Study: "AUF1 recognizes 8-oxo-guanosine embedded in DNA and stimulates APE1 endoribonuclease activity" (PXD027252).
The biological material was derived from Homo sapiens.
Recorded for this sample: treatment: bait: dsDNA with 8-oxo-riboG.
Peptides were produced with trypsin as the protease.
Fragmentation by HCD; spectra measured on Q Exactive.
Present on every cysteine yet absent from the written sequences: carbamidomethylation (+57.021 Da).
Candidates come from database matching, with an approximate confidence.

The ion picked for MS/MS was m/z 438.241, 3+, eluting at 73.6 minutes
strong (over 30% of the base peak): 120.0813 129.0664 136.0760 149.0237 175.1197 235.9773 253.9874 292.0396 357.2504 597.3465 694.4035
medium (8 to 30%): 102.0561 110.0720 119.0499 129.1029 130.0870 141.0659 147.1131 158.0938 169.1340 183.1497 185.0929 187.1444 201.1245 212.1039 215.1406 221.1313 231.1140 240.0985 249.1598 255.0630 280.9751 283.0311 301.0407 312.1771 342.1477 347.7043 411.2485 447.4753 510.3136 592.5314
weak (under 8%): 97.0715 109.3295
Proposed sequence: EQFTLPSVVHR - 0.99
Modified residues: none; Chemical formula: C59H93N17O17; Calculated mass: 1311.6935 Da; Explained intensity: 33%; From protein: Msx2-interacting protein (SPEN, Q96T58); Residues: 207-217; Taxon: Homo sapiens
Assigned peaks:
- y1, 175.1197
- y2, 312.1771
- y3, 411.2485
- y4, 510.3136
- y5, 597.3465
- y6, 694.4035
- y6 2+, 347.7043
- y1-NH3, 158.0938
- b2-H2O, 240.0985
- a1, 102.0561
- immonium H, 110.0720
- immonium F, 120.0813